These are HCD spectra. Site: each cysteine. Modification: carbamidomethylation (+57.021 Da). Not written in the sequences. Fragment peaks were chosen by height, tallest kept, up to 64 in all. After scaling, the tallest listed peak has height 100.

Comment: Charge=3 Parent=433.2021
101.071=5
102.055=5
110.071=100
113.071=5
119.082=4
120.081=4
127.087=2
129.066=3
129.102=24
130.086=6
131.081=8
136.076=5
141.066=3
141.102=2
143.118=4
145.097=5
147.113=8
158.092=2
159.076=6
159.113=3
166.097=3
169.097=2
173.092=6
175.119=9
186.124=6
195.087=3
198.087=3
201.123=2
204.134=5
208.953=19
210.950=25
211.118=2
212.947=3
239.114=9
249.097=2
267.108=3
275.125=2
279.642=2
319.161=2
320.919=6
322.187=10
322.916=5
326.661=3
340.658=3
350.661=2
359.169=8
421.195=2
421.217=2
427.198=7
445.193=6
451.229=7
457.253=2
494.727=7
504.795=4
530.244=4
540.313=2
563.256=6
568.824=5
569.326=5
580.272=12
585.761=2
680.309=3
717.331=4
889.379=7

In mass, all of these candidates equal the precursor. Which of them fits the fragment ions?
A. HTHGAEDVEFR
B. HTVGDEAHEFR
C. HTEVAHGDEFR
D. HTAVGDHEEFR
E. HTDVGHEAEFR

HTAVGDHEEFR, option D.

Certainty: 0.99
Marked peaks: 175.12 (y(1) +R); 322.19 (y(2) +F); 451.23 (y(3) +E); 580.27 (y(4) +E); 717.33 (y(5) +H); 359.17 (y(5) 2+); 889.38 (y(7) +GD); 445.19 (y(7) 2+); 494.73 (y(8) 2+ +V); 530.24 (y(9) 2+ +A); 239.11 (b(2) +HT); 158.09 (y(1)-NH3); 563.26 (b(6)-H2O); 350.66 (b(7)-H2O 2+); 211.12 (a(2)); 427.20 (p-H2O 3+); 145.10 (int(TA-CO)); 173.09 (int(TA)); 249.10 (int(HE-H2O)); 267.11 (int(HE)); 102.06 (imm. E); 110.07 (imm. H); 120.08 (imm. F)